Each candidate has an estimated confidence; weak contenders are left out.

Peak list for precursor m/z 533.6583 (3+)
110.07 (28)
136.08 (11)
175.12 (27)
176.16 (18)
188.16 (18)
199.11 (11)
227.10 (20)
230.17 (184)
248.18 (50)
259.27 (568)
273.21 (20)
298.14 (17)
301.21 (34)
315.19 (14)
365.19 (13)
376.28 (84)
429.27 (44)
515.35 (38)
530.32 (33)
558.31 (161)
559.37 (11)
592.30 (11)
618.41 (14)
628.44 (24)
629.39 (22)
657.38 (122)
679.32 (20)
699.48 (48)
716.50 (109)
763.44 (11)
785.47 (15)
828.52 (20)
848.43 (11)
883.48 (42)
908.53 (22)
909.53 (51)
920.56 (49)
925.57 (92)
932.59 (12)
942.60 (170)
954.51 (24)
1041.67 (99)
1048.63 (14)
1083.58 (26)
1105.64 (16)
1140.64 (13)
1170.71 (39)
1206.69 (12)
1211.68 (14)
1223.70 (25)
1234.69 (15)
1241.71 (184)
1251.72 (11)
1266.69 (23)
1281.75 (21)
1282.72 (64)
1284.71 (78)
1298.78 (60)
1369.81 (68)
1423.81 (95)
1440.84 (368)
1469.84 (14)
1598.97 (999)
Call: (+229.16)-AQEVPEAIRK(+229.16)
Conf.: 99%
Alternatives: -
Modified residues: a TMT 6/10/11-plex tag on the N-terminus and a TMT 6/10/11-plex tag on K10; Mass error: -1.7 ppm; Explained intensity: 56%; Species: Bacillus subtilis; Precursor neutral mass: 1597.953 Da
Labelled peaks: 230.17 is cleaved tag | 273.21 is a1+ | 298.14 is int PEA | 301.21 is b1+ | 376.28 is y1+ | 429.27 is b2+ | 515.35 is y2-NH3+ | 530.32 is a3+ | 558.31 is b3+ | 628.44 is y3-NH3+ | 629.39 is a4+ | 657.38 is b4+ | 699.48 is y4-NH3+ | 716.50 is y4+ | 828.52 is y5-NH3+ | 883.48 is b6+ | 925.57 is y6-NH3+ | 942.60 is y6+ | 954.51 is b7+ | 1041.67 is y7+ | 1170.71 is y8+ | 1223.70 is b9+ | 1281.75 is y9-NH3+ | 1298.78 is y9+ | 1598.97 is precursor+

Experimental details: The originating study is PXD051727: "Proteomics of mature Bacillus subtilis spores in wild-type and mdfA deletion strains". The sample originates from Bacillus subtilis PY79. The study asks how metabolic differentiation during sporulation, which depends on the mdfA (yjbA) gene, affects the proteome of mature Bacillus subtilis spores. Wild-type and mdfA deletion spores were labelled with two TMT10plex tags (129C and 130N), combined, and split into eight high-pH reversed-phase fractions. Sample details: strain: PY79; material: mature spores; extract: high pH reversed-phase peptide fraction; fraction: 5. The peptides come from proteins digested with trypsin. Run on Orbitrap Fusion.